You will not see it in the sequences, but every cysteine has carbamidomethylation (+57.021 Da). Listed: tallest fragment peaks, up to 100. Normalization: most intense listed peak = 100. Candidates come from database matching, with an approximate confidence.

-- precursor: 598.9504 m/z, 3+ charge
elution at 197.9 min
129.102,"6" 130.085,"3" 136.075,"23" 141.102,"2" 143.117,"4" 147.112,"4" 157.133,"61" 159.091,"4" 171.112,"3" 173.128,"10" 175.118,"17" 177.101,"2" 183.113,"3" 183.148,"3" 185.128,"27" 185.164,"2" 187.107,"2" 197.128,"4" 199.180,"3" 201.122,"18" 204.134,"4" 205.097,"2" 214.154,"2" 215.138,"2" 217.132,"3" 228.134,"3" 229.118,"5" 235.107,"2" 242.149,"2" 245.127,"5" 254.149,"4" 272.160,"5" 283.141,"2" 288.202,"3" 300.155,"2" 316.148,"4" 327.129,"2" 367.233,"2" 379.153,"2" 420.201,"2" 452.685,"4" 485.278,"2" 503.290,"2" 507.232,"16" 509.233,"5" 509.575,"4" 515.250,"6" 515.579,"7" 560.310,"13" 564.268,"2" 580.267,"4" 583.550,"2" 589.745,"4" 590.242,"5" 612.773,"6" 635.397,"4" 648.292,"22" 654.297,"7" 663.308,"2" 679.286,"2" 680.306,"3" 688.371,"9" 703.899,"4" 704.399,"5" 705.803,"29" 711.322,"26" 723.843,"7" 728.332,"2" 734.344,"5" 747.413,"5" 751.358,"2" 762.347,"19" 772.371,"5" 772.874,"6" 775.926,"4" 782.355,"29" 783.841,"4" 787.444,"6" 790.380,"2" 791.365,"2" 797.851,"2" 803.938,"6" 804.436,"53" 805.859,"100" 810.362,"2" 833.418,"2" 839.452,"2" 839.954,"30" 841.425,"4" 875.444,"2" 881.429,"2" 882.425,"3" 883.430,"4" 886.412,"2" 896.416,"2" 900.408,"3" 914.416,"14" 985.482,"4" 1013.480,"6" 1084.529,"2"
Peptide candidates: not identified
Neutral mass: 1793.829 Da

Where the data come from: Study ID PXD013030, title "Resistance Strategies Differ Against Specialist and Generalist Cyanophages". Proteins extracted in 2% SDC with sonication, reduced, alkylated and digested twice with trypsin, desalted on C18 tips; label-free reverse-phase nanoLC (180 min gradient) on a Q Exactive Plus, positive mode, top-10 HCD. Recorded for this sample: organism: Synechococcus; treatment: cyanophage infection. Cleavage enzyme: trypsin. Fragment ions were generated by HCD.